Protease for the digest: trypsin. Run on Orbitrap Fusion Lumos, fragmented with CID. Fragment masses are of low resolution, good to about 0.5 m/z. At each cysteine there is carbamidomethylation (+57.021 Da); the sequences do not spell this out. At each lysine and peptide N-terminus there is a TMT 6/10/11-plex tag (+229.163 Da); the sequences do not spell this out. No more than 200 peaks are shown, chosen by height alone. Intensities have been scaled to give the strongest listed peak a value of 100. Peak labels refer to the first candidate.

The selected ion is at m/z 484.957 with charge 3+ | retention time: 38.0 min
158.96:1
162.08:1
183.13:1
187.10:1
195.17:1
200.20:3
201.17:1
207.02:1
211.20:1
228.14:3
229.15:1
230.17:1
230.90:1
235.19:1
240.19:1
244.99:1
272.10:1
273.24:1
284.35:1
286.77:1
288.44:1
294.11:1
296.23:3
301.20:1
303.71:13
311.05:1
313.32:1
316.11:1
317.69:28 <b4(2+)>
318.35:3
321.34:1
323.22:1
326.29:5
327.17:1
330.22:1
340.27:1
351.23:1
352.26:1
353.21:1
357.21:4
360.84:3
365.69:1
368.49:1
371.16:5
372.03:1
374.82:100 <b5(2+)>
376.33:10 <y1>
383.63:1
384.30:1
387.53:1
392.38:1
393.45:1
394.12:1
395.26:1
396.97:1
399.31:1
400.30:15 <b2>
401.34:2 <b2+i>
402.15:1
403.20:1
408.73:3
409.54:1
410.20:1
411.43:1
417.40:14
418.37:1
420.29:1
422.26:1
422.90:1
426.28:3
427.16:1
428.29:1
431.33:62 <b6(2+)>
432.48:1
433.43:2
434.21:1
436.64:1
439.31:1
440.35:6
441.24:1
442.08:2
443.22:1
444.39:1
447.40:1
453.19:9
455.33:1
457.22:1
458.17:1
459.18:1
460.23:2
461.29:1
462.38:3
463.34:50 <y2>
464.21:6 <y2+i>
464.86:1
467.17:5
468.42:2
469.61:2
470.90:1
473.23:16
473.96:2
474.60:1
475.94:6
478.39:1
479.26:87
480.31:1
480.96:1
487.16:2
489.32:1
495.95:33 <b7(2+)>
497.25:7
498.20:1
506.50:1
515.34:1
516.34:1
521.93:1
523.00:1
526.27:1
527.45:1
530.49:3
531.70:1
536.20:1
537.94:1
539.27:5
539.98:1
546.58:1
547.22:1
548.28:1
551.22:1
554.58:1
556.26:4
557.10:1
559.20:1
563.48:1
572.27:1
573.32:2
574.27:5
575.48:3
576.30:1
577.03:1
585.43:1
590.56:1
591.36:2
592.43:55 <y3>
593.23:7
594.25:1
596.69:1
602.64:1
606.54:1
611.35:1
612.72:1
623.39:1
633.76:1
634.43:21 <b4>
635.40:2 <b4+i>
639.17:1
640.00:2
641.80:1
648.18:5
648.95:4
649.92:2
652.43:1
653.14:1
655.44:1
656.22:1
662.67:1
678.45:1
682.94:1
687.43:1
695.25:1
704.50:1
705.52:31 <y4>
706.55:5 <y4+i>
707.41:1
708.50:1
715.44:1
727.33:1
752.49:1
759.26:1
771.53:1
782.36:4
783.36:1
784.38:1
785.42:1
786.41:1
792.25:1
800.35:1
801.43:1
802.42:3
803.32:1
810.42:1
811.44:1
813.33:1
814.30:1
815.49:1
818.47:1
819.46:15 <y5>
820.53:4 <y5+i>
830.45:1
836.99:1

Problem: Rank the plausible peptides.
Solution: AVPHNLESK
Estimated confidence: confident

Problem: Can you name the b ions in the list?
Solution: b2, b4, b5, b6 and b7.

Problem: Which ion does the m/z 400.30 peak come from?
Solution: The m/z 400.30 peak is b2, meaning the first 2 residues (AV), charge 1+.

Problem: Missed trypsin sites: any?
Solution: There are none.

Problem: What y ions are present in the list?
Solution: y1, y2, y3, y4 and y5.